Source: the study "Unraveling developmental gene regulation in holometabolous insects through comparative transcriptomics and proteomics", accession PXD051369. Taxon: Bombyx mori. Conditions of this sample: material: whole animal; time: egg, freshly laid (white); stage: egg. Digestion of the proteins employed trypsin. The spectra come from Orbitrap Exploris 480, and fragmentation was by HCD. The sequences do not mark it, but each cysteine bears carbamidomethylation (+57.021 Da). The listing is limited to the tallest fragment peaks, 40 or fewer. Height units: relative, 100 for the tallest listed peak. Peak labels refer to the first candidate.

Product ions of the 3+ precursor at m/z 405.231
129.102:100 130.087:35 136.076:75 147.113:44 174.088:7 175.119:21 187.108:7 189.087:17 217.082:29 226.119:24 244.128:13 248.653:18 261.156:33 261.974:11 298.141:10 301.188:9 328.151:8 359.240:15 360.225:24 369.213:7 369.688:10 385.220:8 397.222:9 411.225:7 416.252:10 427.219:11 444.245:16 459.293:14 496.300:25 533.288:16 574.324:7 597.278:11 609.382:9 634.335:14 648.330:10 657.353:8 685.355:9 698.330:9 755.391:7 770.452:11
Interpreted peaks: y1-H2O = 129.102 | y1-NH3 = 130.087 | y1 = 147.113 | y2-NH3 = 244.128 | y2 = 261.156 | int. TN[Ammonia-loss]V = 298.141 | b3-NH3 = 328.151 | y3 = 360.225 | b7-NH3++ = 369.688 | int. VITN[Ammonia-loss] = 411.225 | a4 = 416.252 | b4-NH3 = 427.219 | b4 = 444.245 | y4 = 459.293 | y6 = 657.353 | b7 = 755.391
Top hit: KSEVITN[Ammonia-loss]VVNK (likely)